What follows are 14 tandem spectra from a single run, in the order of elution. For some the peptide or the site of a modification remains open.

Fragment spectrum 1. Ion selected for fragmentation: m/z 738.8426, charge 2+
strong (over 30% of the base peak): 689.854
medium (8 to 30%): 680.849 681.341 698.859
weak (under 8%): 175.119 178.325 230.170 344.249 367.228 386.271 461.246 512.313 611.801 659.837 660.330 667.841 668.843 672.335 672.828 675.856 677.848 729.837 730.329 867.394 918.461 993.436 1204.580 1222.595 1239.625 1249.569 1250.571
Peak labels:
175.12,y1 +R
461.25,y4 +ATN
867.39,y7 +YNE
386.27,b1 +(tmt)-R
993.44,y9-H3PO4
512.31,b3-H3PO4
918.46,b6-H3PO4
1204.58,b9-H3PO4
689.85,prec-H3PO4^2
729.84,prec-H2O^2
730.33,prec-NH3^2
230.17,cleaved tag
Peptide candidates: {"(tmt)-RGS(ph)YNEATNR": 0.90}
Elemental formula: C54[13C]4H95N19[15N]O23P
Precursor error: -1.0 ppm
Bonds covered: 4 of 9
Protein: Sialidase-2 (Neu2, Q9JMH3)
Location: 56-65

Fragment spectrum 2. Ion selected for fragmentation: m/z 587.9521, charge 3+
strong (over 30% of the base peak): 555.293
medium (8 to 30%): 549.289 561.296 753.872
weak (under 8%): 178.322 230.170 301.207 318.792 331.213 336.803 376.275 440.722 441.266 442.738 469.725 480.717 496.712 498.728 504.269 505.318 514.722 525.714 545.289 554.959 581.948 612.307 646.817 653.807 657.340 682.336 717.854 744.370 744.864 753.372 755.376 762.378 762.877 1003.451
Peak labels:
376.28,y1 +K(tmt)
505.32,y2 +E
331.21,y3^2 +R
504.27,y7^2
612.31,y9^2 +SE
301.21,b1 +(tmt)-A
646.82,y10-H3PO4^2
682.34,y11-H3PO4^2
441.27,b3-H3PO4
657.34,b5-H3PO4
744.37,b6-H3PO4
1003.45,b9-H3PO4
555.29,prec-H3PO4^3
581.95,prec-H2O^3
230.17,cleaved tag
Peptide candidates: {"(tmt)-AAS(ph)SESSGDREK(tmt)": 0.95}
Elemental formula: C62[13C]8H119N18[15N]2O30P
Precursor error: -0.2 ppm
Bonds covered: 6 of 11
Protein: Splicing factor 3B subunit 2 (Sf3b2, Q3UJB0)
Location: 324-335

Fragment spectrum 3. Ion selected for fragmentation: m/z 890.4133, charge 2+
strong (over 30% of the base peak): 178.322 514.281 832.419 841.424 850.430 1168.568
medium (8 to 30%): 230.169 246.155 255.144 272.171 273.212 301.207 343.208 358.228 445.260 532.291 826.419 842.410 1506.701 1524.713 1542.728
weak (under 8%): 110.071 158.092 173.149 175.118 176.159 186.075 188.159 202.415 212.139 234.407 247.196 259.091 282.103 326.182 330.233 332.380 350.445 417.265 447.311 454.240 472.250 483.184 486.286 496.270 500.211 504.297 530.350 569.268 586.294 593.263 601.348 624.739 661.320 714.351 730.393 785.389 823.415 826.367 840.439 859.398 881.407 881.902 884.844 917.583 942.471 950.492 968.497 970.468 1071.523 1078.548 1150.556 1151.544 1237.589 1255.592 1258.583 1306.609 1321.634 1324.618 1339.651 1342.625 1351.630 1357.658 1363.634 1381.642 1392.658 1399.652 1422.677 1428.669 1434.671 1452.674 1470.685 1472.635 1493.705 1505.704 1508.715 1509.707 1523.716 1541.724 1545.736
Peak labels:
175.12,y1 +R
272.17,y2 +P
343.21,y3 +A
472.25,y4 +E
586.29,y5 +N
714.35,y6 +Q
785.39,y7 +A
842.41,y8 +G
970.47,y9 +Q
1071.52,y10 +T
1168.57,y11 +P
301.21,b1 +(tmt)-A
358.23,b2 +G
445.26,b3 +S
158.09,y1-NH3
255.14,y2-NH3
326.18,y3-NH3
454.24,y4-H2O
569.27,y5-NH3
1150.56,y11-H2O
1151.54,y11-NH3
1237.59,y12-H3PO4
1324.62,y13-H3PO4
1381.64,y14-H3PO4
514.28,b4-H3PO4
840.44,b7-H3PO4
968.50,b9-H3PO4
1339.65,b12-H3PO4
273.21,a1
330.23,a2
417.27,a3
841.42,prec-H3PO4^2
881.41,prec-H2O^2
881.90,prec-NH3^2
230.17,cleaved tag
Peptide candidates: {"(tmt)-AGSS(ph)PTQGAQNEAPR": 0.99}
Elemental formula: C66[13C]4H116N22[15N]O29P
Precursor error: -1.7 ppm
Bonds covered: 14 of 14
Protein: Transcription factor 20 (Tcf20, Q9EPQ8)
Location: 585-599

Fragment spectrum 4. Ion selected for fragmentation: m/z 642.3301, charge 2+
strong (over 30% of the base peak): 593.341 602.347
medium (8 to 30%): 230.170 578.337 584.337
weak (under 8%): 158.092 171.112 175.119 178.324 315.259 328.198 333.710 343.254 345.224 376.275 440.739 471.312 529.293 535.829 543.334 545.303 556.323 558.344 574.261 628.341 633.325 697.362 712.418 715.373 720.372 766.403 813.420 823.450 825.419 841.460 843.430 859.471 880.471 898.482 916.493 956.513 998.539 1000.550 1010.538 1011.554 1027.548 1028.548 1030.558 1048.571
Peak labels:
175.12,y1 +R
345.22,y3 +GI
545.30,y5 +AE
343.25,b1 +(tmt)-I
471.31,b2 +Q
558.34,b3 +S
158.09,y1-NH3
328.20,y3-NH3
628.34,y6-H3PO4
715.37,y7-H3PO4
843.43,y8-H3PO4
712.42,b5-H3PO4
841.46,b6-H3PO4
898.48,b7-H3PO4
315.26,a1
593.34,prec-H3PO4^2
633.33,prec-H2O^2
171.11,int(GI)
230.17,cleaved tag
Peptide candidates: {"(tmt)-IQST(ph)AEGIR": 0.98}
Elemental formula: C48[13C]4H92N14[15N]O20P
Precursor error: -2.2 ppm
Bonds covered: 6 of 8
Protein: Myomesin-1 (Myom1, Q62234)
Location: 1450-1458

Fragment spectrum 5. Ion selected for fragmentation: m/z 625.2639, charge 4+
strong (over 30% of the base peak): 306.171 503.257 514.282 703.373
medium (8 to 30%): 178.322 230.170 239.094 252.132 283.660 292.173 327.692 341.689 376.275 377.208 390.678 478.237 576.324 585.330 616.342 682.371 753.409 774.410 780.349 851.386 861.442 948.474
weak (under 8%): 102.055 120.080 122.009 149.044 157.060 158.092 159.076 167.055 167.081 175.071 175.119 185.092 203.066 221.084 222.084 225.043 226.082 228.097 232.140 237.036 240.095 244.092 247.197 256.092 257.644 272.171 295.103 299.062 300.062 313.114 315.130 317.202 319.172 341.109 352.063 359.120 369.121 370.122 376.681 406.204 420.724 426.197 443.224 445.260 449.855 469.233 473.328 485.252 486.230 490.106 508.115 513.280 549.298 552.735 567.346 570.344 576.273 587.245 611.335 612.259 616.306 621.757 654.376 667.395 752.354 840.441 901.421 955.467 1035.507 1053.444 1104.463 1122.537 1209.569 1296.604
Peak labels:
175.12,y1 +R
232.14,y2 +G
319.17,y3 +S
406.20,y4 +S
503.26,y5 +P
252.13,y5^2
616.34,y6 +L
703.37,y7 +S
774.41,y8 +A
861.44,y9 +S
948.47,y10 +S
1035.51,y11 +S
1122.54,y12 +S
1209.57,y13 +S
1296.60,y14 +S
317.20,b1 +(tmt)-S
445.26,b2 +Q
612.26,b3 +S(ph)
780.35,b5 +PA
851.39,b6 +A
1053.44,b8 +SD
158.09,y1-NH3
486.23,y5-NH3
514.28,b3-H3PO4
611.34,b4-H3PO4
682.37,b5-H3PO4
753.41,b6-H3PO4
840.44,b7-H3PO4
955.47,b8-H3PO4
1104.46,b9-H3PO4
752.35,a5
157.06,int(SS-H2O)
159.08,int(AS)
167.08,int(PS-H2O)
175.07,int(SS)
185.09,int(PS)
203.07,int(SD)
237.04,int(C(mmts)S)
352.06,int(SDC(mmts))
230.17,cleaved tag
Peptide candidates: {"(tmt)-SQS(ph)PAASDC(mmts)SSSSSSASLPSSGR": 0.99}
Elemental formula: C90[13C]4H158N28[15N]O44PS2
Precursor error: -1.4 ppm
Bonds covered: 20 of 22
Protein: BAG family molecular chaperone regulator 3 (Bag3, Q9JLV1)
Location: 177-199

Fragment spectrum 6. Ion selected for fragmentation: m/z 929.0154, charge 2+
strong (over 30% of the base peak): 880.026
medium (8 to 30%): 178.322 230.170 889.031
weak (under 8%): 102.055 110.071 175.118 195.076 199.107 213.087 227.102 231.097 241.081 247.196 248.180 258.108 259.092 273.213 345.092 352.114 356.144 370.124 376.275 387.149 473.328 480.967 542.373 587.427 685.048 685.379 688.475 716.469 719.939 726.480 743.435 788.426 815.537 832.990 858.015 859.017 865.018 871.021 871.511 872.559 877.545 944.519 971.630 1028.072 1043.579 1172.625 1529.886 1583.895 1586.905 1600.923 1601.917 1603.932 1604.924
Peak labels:
175.12,y1 +R
587.43,b1 +(tmt)-K(tmt)
716.47,b2 +E
815.54,b3 +V
872.56,b4 +G
971.63,b5 +V
788.43,y8-H3PO4
944.52,y10-H3PO4
1043.58,y11-H3PO4
1172.63,y12-H3PO4
743.44,b11-H3PO4^2
688.48,a2
880.03,prec-H3PO4^2
102.06,immonium E
230.17,cleaved tag
Peptide candidates: {"(tmt)-K(tmt)EVGVS(ph)ISGSTVR": 0.35, "(tmt)-K(tmt)EVGVSIS(ph)GSTVR": 0.30, "(tmt)-K(tmt)EVGVSISGS(ph)TVR": 0.20, "(tmt)-K(tmt)EVGVSISGST(ph)VR": 0.10}
Too few site-determining ions to place the modification firmly.
Protein: Titin (Ttn, A2ASS6)
Location: 903-915

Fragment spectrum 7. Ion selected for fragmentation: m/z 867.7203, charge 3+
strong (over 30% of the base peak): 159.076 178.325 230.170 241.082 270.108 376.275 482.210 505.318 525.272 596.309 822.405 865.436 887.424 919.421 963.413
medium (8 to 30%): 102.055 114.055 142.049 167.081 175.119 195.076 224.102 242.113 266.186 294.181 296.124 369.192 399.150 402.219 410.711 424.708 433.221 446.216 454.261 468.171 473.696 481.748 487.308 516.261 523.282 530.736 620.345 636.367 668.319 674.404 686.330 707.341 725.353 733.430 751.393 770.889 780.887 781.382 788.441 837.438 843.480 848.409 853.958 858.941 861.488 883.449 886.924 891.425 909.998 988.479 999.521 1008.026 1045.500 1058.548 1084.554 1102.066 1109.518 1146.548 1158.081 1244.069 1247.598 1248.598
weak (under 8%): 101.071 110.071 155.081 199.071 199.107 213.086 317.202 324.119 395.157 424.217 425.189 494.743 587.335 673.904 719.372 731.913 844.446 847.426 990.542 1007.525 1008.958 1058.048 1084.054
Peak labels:
376.28,y1 +K(tmt)
525.27,y2 +C(mmts)
596.31,y3 +A
725.35,y4 +E
822.41,y5 +P
317.20,b1 +(tmt)-S
454.26,b2 +H
425.19,b5^2 +S(ph)LD
963.41,b6 +N
482.21,b6^2
530.74,b7^2 +P
707.34,y4-H2O
891.43,y6-H3PO4
446.22,y6-H3PO4^2
988.48,y7-H3PO4
494.74,y7-H3PO4^2
1045.50,y8-H3PO4
1146.55,y9-H3PO4
1247.60,y10-H3PO4
770.89,y13-H3PO4^2
523.28,b3-H3PO4
636.37,b4-H3PO4
751.39,b5-H3PO4
865.44,b6-H3PO4
433.22,b6-H3PO4^2
473.70,b6-NH3^2
481.75,b7-H3PO4^2
294.18,int(PPV)
102.06,immonium E
110.07,immonium H
230.17,cleaved tag
1248.60,y10-H3PO4 M+1
Peptide candidates: {"(tmt)-SHS(ph)LDNPPVTTGPS(ph)PEAC(mmts)K(tmt)": 0.99}
Elemental formula: C98[13C]8H173N25[15N]2O40P2S2
Precursor error: -2.6 ppm
Bonds covered: 10 of 18
Protein: Obscurin (Obscn, A2AAJ9)
Location: 7908-7926

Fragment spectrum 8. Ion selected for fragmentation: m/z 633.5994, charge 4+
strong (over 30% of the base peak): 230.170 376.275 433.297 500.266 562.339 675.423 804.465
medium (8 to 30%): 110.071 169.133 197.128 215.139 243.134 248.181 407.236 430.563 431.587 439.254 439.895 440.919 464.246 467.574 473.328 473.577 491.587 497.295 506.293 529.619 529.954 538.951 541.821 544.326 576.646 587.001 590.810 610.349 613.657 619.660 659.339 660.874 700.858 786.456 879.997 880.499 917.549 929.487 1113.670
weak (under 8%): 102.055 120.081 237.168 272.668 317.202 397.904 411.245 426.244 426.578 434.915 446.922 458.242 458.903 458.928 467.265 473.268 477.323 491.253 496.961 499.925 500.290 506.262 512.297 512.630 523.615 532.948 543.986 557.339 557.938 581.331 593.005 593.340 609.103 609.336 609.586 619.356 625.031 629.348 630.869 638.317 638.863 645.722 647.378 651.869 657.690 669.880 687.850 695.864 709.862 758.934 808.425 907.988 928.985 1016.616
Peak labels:
376.28,y1 +K(tmt)
433.30,y2 +G
562.34,y3 +E
675.42,y4 +L
804.47,y5 +E
917.55,y6 +L
1016.62,y7 +V
1113.67,y8 +P
557.34,y8^2
317.20,b1 +(tmt)-S
590.81,b6^2
659.34,b7^2 +H
439.90,b7^3
709.86,b8^2 +T
473.58,b8^3
538.95,b10^3 +PV
576.65,b11^3 +L
928.99,b12^2 +E
619.66,b12^3
544.33,y3-H2O
272.67,y3-H2O^2
786.46,y5-H2O
500.27,b3-H3PO4
541.82,b6-H3PO4^2
610.35,b7-H3PO4^2
660.87,b8-H3PO4^2
700.86,b8-H2O^2
758.93,b10-H3PO4^2
880.00,b12-H3PO4^2
609.10,prec-H3PO4^4
629.35,prec-NH3^4
169.13,int(PV-CO)
197.13,int(PV)
215.14,int(LE-CO)
243.13,int(LE)
439.25,int(PVLE)
102.06,immonium E
110.07,immonium H
230.17,cleaved tag
880.50,b12-H3PO4^2 M+1
929.49,b12^2 M+1
Peptide candidates: {"(tmt)-SNS(ph)PQK(tmt)HTPVLELEGK(tmt)": 0.98}
Elemental formula: C100[13C]12H187N25[15N]3O35P
Precursor error: -3.2 ppm
Bonds covered: 11 of 15
Protein: Adenylyl cyclase-associated protein 2 (Cap2, Q9CYT6)
Location: 314-329

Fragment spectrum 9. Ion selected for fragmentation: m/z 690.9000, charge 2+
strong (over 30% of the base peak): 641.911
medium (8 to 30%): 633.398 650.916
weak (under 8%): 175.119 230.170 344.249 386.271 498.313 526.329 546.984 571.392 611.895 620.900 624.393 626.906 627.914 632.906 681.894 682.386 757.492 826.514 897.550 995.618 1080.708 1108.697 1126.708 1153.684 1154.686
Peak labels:
175.12,y1 +R
571.39,y5
757.49,y7 +SV
386.27,b1 +(tmt)-R
826.51,y8-H3PO4
897.55,y9-H3PO4
526.33,b3-H3PO4
995.62,b8-H3PO4
498.31,b8-H3PO4^2
1108.70,b9-H3PO4
641.91,prec-H3PO4^2
681.89,prec-H2O^2
682.39,prec-NH3^2
230.17,cleaved tag
Peptide candidates: {"(tmt)-RAS(ph)SVGILLR": 0.98}
Elemental formula: C54[13C]4H107N17[15N]O18P
Precursor error: +0.1 ppm
Bonds covered: 4 of 9
Protein: Acetylcholine receptor subunit epsilon (Chrne, P20782)
Location: 371-380

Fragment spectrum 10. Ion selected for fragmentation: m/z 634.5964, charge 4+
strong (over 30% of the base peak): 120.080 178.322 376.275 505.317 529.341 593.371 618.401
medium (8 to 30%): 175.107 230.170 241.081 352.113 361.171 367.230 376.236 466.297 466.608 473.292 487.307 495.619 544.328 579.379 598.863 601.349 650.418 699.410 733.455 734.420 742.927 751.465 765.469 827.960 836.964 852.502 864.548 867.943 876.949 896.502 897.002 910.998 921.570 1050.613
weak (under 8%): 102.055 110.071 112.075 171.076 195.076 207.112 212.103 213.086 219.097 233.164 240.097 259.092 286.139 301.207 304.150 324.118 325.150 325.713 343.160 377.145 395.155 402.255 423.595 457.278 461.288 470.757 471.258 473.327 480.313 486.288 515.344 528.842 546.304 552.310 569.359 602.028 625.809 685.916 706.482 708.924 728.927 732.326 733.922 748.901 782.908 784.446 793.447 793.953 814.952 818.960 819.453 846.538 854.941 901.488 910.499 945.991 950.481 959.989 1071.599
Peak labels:
376.28,y1 +K(tmt)
505.32,y2 +E
618.40,y3 +L
765.47,y4 +F
852.50,y5 +S
301.21,b1 +(tmt)-A
402.26,b2 +T
473.29,b3 +A
544.33,b4 +A
601.35,b5 +G
529.34,b7^2 +VK(tmt)
593.37,b8^2 +Q
487.31,y2-H2O
699.41,b10-H3PO4^2
742.93,b11-H3PO4^2
782.91,b11-H2O^2
793.45,b12-H3PO4^2
836.96,b13-H3PO4^2
876.95,b13-H2O^2
910.50,b14-H3PO4^2
950.48,b14-H2O^2
102.06,immonium E
120.08,immonium F
230.17,cleaved tag
793.95,b12-H3PO4^2 M+1
911.00,b14-H3PO4^2 M+1
Peptide candidates: {"(tmt)-ATAAGVK(tmt)QT(ph)ESTSFLEK(tmt)": 0.85, "(tmt)-ATAAGVK(tmt)QTES(ph)TSFLEK(tmt)": 0.10}
Too few site-determining ions to place the modification firmly.
Elemental formula: C100[13C]12H187N23[15N]3O37P
Precursor error: -1.4 ppm
Bonds covered: 12 of 16
Protein: Proteasome subunit alpha type-6 (Psma6, Q9QUM9)
Location: 165-181

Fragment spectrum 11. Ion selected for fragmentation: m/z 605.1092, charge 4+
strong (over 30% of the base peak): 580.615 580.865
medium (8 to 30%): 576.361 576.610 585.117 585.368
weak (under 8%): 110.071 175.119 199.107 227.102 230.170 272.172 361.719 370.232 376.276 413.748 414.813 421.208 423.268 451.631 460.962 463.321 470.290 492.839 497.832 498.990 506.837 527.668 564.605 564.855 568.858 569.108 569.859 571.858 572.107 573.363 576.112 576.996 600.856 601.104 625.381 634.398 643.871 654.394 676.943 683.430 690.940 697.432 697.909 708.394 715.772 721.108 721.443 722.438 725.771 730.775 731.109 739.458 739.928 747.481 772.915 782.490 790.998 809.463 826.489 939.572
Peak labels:
175.12,y1 +R
272.17,y2 +P
739.46,y6
370.23,y6^2
826.49,y7 +S
413.75,y7^2
939.57,y8 +L
470.29,y8^2
654.39,y12^2
697.91,y13^2 +S
739.93,b9^2
625.38,y5-NH3
721.44,y6-H2O
722.44,y6-NH3
361.72,y6-NH3^2
809.46,y7-NH3
463.32,b4-H3PO4^2
506.84,b5-H3PO4^2
634.40,b8-H3PO4^2
690.94,b9-H3PO4^2
747.48,b10-H3PO4^2
791.00,b11-H3PO4^2
580.62,prec-H3PO4^4
600.86,prec-NH3^4
230.17,cleaved tag
580.87,prec-H3PO4^4 M+1
601.10,prec-NH3^4 M+1
Peptide candidates: {"(tmt)-RK(tmt)LS(ph)SPTGLLSPTLRPR": 0.85, "(tmt)-RK(tmt)LSS(ph)PTGLLSPTLRPR": 0.10}
Too few site-determining ions to place the modification firmly.
Elemental formula: C98[13C]8H188N29[15N]2O30P
Precursor error: -0.3 ppm
Bonds covered: 7 of 16
Protein: Myosin XVIIIb (Myo18b, E9PV66)
Location: 2406-2422

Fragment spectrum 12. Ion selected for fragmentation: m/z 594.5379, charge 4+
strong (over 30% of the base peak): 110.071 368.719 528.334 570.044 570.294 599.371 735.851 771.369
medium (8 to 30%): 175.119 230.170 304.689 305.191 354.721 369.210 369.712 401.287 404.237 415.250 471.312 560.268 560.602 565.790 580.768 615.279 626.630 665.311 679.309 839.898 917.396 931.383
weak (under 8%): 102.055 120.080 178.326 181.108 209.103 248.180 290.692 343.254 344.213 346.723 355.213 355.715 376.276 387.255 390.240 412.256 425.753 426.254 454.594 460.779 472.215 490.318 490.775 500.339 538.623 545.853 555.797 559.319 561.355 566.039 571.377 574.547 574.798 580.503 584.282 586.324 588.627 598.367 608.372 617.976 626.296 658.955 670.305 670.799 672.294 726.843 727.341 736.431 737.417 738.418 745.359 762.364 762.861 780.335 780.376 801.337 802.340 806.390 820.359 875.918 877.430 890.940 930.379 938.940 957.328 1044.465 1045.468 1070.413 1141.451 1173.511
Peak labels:
175.12,y1 +R
401.29,y3 +LL
665.31,y5 +C(mmts)D
780.34,y6 +D
917.40,y7 +H
580.77,y9^2 +SR
820.36,y13^2
344.21,b1 +(tmt)-N
415.25,b2 +A
528.33,b3 +L
599.37,b4 +A
736.43,b5 +H
368.72,b5^2
404.24,b6^2 +A
460.78,b7^2 +L
658.96,b15^3
1044.47,b16^2 +L
615.28,y10-H3PO4^2
679.31,y11-H3PO4^2
735.85,y12-H3PO4^2
771.37,y13-H3PO4^2
839.90,y14-H3PO4^2
559.32,b9-H3PO4^2
938.94,b15-H3PO4^2
387.26,a2
500.34,a3
571.38,a4
570.04,prec-H3PO4^4
181.11,int(AH-CO)
209.10,int(AH)
110.07,immonium H
230.17,cleaved tag
570.29,prec-H3PO4^4 M+1
Peptide candidates: {"(tmt)-NALAHALQS(ph)SRHDC(mmts)DLLR": 0.95}
Elemental formula: C92[13C]4H161N31[15N]O32PS2
Precursor error: -0.6 ppm
Bonds covered: 14 of 17

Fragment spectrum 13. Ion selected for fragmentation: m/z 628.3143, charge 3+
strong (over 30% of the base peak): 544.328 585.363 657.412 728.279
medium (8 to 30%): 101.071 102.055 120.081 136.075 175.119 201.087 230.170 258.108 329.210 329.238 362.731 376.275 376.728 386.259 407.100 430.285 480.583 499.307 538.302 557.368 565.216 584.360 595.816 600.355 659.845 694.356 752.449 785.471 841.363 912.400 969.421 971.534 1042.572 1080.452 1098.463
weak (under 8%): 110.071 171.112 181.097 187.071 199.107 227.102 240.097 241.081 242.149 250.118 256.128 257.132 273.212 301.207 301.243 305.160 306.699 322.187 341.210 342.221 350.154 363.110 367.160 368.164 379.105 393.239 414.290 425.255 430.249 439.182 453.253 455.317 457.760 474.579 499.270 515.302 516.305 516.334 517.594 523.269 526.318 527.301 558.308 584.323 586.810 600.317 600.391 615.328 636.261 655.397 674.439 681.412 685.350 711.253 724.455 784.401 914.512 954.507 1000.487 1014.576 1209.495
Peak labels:
175.12,y1 +R
322.19,y2 +F
565.22,y3 +Y(ph)
728.28,y4 +Y
841.36,y5 +I
912.40,y6 +A
969.42,y7 +G
1098.46,y8 +E
329.24,b1 +(tmt)-V
430.29,b2 +T
544.33,b3 +N
657.41,b4 +L
785.47,b5 +Q
914.51,b6 +E
971.53,b7 +G
1042.57,b8 +A
305.16,y2-NH3
711.25,y4-NH3
1080.45,y8-H2O
1209.50,y9-NH3
526.32,b3-H2O
527.30,b3-NH3
954.51,b7-NH3
301.24,a1
516.33,a3
1014.58,a8
187.07,int(EG)
240.10,int(QE-H2O)
242.15,int(LQ)
258.11,int(QE)
379.11,int(YY(ph)-CO)
407.10,int(YY(ph))
101.07,immonium Q
102.06,immonium E
120.08,immonium F
136.08,immonium Y
230.17,cleaved tag
Peptide candidates: {"(tmt)-VTNLQEGAIYY(ph)FR": 0.98}
Elemental formula: C81[13C]4H129N19[15N]O26P
Precursor error: -1.0 ppm
Bonds covered: 12 of 12
Protein: Titin (Ttn, A2ASS6)
Location: 28127-28139

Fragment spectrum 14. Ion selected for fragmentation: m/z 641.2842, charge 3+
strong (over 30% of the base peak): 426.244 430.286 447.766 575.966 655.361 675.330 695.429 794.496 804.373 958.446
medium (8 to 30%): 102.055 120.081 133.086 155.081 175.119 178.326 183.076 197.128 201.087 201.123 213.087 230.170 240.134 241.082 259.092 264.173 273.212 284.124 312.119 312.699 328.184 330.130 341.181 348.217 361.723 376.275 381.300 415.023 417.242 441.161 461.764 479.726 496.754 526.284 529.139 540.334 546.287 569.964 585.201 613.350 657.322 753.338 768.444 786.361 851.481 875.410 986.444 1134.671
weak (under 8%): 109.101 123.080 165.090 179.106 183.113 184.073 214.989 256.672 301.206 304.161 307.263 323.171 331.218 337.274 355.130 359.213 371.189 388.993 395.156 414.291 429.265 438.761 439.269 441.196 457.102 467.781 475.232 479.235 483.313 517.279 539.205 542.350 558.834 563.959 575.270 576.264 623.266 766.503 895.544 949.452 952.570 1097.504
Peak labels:
175.12,y1 +R
304.16,y2 +E
417.24,y3 +L
546.29,y4 +E
675.33,y5 +E
804.37,y6 +E
875.41,y7 +A
301.21,b1 +(tmt)-A
414.29,b2 +I
753.34,b5 +S(ph)GD
657.32,y5-H2O
786.36,y6-H2O
958.45,y8-H3PO4
479.73,y8-H3PO4^2
483.31,b3-H3PO4
540.33,b4-H3PO4
655.36,b5-H3PO4
768.44,b6-H3PO4
949.45,b7-H3PO4
273.21,a1
312.12,int(AEE-H2O)
330.13,int(AEE)
102.06,immonium E
230.17,cleaved tag
Peptide candidates: {"(tmt)-AIS(ph)GDLT(ph)AEEELER": 0.99}
Elemental formula: C71[13C]4H127N18[15N]O35P2
Precursor error: -0.7 ppm
Bonds covered: 10 of 13
Protein: Voltage-dependent L-type calcium channel subunit alpha-1S (Cacna1s, Q02789)
Location: 1573-1586

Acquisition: Species sampled: Mus musculus. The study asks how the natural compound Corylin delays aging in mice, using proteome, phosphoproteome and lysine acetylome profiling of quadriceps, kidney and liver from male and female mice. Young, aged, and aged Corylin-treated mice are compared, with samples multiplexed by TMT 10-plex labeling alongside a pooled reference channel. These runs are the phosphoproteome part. Conditions of this sample: strain: C57BL/6J; material: quadriceps muscle; extract: TiO2 phosphopeptide enrichment (acetyl-lysine flow-through); sex: female; mixed groups: young, aged, aged + Corylin, pooled reference. Digested with trypsin. Instrument = Orbitrap Fusion Lumos.